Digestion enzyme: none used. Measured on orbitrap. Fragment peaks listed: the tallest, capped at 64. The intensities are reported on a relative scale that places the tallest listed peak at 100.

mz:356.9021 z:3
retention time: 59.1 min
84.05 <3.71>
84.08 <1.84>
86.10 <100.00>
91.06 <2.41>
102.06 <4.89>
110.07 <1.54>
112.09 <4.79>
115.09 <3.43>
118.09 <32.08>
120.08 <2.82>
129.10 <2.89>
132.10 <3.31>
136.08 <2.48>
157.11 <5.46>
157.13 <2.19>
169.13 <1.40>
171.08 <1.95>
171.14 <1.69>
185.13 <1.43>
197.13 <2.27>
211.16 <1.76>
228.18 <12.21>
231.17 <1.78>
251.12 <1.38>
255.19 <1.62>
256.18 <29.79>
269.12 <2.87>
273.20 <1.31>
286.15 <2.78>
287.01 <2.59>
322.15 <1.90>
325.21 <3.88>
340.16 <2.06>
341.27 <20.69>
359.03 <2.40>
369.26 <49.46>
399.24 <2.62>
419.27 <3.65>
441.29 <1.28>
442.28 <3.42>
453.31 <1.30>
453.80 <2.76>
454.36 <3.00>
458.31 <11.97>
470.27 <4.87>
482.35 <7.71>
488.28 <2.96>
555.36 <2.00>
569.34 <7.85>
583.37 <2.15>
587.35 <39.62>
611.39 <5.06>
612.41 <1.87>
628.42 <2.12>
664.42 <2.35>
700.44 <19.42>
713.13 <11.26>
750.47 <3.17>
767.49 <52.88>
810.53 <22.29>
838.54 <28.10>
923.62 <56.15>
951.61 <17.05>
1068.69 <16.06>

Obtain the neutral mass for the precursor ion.
1067.684 Da, calculated as (m/z − 1.00728) × 3.

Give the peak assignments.
118.09 is y1; 231.17 is y2; 458.31 is y4; 587.35 is y5; 700.44 is y6; 256.18 is b2; 369.26 is b3; 482.35 is b4; 611.39 is b5; 767.49 is b6; 838.54 is b7; 951.61 is b8; 441.29 is y4-NH3; 569.34 is y5-H2O; 120.08 is b2-NH3^2; 750.47 is b6-NH3; 228.18 is a2; 341.27 is a3; 810.53 is a7; 923.62 is a8; 1068.69 is prec; 157.13 is int AL-CO; 185.13 is int AL; 286.15 is int ER; 399.24 is int LER; 470.27 is int LERA; 84.05 is immonium E-H2O; 86.10 is immonium L/I; 102.06 is immonium E; 112.09 is immonium R-NH3

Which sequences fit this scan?
RVILERALV
Confidence: 0.99
Alternatives: none

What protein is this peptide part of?
Protein yippee-like 5 (YPEL5, P62699), residues 98 to 106.

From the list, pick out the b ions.
b2, b3, b4, b5, b6, b7 and b8.